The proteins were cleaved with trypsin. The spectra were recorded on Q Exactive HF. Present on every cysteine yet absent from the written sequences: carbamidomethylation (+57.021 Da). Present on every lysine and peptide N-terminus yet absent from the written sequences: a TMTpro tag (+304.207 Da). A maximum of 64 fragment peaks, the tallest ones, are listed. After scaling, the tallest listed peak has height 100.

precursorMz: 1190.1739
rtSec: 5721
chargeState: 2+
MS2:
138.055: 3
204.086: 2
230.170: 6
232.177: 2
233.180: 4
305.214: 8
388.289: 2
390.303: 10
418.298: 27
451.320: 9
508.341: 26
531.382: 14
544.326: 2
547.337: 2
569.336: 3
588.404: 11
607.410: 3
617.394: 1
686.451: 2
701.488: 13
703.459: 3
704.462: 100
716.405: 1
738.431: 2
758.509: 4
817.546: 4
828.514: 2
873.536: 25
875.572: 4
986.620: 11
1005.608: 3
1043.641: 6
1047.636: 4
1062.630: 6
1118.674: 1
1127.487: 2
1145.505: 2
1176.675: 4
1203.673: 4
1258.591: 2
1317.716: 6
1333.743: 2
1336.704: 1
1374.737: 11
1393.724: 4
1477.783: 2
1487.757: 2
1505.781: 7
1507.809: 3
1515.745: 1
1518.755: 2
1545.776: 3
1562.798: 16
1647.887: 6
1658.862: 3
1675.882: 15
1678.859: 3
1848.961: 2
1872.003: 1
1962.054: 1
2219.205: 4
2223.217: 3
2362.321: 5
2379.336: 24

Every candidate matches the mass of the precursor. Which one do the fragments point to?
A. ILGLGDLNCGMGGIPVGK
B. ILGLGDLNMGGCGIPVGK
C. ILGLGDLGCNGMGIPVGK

Choose C, ILGLGDLGCNGMGIPVGK. b and y ions that find a matching peak: 22 for A, 20 for B and 28 for C.

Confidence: very strong, 99%
Assigned peaks:
305.214 → cleaved tag
390.303 → a1
418.298 → b1
451.320 → y1
508.341 → y2
531.382 → b2
588.404 → b3
607.410 → y3
686.451 → y4-H2O
701.488 → b4
704.462 → y4
758.509 → b5
817.546 → y5
873.536 → b6
986.620 → b7
1005.608 → y7
1043.641 → b8
1062.630 → y8
1176.675 → y9
1203.673 → b9
1317.716 → b10
1336.704 → y10
1374.737 → b11
1393.724 → y11
1477.783 → a12
1487.757 → b12-H2O
1505.781 → b12
1545.776 → b13-NH3
1562.798 → b13
1647.887 → a14
1658.862 → b14-NH3
1675.882 → b14
1678.859 → y14
1848.961 → y16
1872.003 → b16
1962.054 → y17
2379.336 → precursor